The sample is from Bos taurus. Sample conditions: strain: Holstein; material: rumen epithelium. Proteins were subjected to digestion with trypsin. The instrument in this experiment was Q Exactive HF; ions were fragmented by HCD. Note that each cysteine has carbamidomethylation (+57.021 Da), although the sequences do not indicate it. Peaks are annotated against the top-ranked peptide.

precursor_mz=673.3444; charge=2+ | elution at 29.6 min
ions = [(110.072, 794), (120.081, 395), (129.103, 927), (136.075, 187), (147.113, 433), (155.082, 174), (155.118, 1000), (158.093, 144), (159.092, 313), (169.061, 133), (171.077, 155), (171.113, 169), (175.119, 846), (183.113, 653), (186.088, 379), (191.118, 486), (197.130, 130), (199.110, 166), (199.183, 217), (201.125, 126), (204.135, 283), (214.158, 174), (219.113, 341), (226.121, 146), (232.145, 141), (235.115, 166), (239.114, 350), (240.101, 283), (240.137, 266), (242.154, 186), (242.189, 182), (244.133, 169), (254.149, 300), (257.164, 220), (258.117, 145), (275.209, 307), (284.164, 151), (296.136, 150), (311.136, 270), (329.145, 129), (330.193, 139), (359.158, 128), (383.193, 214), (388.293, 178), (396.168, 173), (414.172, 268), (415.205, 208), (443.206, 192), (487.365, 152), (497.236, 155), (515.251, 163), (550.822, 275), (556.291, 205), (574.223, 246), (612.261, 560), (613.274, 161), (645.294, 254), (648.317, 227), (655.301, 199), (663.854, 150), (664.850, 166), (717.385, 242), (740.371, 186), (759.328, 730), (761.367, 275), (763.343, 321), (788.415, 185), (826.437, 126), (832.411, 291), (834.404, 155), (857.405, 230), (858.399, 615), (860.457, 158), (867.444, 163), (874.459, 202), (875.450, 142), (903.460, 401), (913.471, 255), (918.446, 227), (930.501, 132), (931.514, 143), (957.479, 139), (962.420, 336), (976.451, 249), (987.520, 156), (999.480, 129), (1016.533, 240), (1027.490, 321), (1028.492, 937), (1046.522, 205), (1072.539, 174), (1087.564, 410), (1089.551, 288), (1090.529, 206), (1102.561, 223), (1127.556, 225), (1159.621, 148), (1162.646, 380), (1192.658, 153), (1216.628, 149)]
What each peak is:
1028.49  y8
175.12  y1
110.07  immonium H
191.12  a2
120.08  immonium F
219.11  b2
913.47  y7
1127.56  y9
158.09  y1-NH3
826.44  y6
Ranked matches:
1. AFVDSCLQLHR (70%)
Neutral mass: 1344.674 Da